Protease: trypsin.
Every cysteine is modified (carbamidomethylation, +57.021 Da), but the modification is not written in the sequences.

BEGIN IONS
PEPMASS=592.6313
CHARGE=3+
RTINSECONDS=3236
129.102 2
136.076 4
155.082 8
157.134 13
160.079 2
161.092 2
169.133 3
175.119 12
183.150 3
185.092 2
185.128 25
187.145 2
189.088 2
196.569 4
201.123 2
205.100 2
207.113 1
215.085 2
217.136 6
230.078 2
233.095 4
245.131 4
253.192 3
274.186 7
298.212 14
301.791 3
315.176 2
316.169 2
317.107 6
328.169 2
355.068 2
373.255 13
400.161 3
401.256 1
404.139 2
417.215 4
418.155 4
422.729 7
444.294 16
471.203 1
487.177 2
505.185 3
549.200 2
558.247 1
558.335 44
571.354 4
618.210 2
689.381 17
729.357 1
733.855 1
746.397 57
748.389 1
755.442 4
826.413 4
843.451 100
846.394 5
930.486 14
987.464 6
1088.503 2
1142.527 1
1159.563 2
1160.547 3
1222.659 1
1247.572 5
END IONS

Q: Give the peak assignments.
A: y8 (843.451); y7 (746.397); y5 (558.335); b2 (185.128); y6 (689.381); y4 (444.294); b3 (298.212); y9 (930.486); a2 (157.134); y3 (373.255); y1 (175.119); internal-PG (155.082); y2 (274.186); internal-SGGD (317.107); internal-IM-CO (217.136); b9 (846.394); internal-AIMT (417.215); y8-NH3 (826.413); internal-IM (245.131); internal-MT (233.095); y12 (1159.563); internal-TS (189.088); internal-AIM (316.169); internal-MT-H2O (215.085); internal-SP (185.092); internal-GGD (230.078); internal-MT-CO (205.100); internal-TS-CO (161.092); y12-NH3 (1142.527); internal-PGMNA (471.203)

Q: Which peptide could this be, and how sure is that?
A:
1. IAIMTSGGDSPGMNAVVR (firm)

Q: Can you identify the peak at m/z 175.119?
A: m/z 175.119 is due to y1, that is, the last residue (R), charge 1+.

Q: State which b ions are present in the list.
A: b2, b3 and b9.

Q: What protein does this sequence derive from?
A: ATP-dependent 6-phosphofructokinase (SMACR_01314, A0A8S8ZWE2), residues 66 to 83.

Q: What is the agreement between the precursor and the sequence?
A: Taking 592.6308 as the calculated m/z, the error equals +0.8 ppm.